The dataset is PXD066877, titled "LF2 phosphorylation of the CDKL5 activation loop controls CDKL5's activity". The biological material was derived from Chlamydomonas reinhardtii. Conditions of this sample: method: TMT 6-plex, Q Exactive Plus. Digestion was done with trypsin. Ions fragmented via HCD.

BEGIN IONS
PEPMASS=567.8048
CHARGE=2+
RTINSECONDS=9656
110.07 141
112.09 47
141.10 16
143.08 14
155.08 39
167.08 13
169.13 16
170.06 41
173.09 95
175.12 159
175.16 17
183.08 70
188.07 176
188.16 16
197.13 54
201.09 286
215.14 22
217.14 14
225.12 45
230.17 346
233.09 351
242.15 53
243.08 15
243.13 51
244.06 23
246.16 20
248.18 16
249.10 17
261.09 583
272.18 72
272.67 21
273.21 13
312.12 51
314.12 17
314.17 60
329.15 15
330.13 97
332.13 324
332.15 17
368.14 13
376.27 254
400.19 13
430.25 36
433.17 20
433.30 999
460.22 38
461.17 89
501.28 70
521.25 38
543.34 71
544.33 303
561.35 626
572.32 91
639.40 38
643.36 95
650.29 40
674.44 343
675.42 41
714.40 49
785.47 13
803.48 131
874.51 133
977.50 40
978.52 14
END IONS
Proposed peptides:
  MEAELQGK[TMT6plex]	secure, 99%
Formula: C45[13C]4H84N11[15N]O16S | Mass error: -0.3 ppm | Share of listed intensity explained: 77% | Backbone bonds with an ion: 6 of 7 | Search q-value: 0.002
Matched peaks: 376.27 y1, 433.30 y2, 561.35 y3, 674.44 y4, 803.48 y5, 874.51 y6, 261.09 b2, 332.13 b3, 461.17 b4, 543.34 y3-H2O, 544.33 y3-NH3, 785.47 y5-H2O, 243.08 b2-H2O, 314.12 b3-H2O, 233.09 a2, 433.17 a4, 173.09 internal-EA-CO, 183.08 internal-EA-H2O, 201.09 internal-EA, 215.14 internal-EL-CO, 225.12 internal-EL-H2O, 242.15 internal-LQ, 243.13 internal-EL, 312.12 internal-EAE-H2O, 314.17 internal-AEL, 330.13 internal-EAE, 230.17 cleaved tag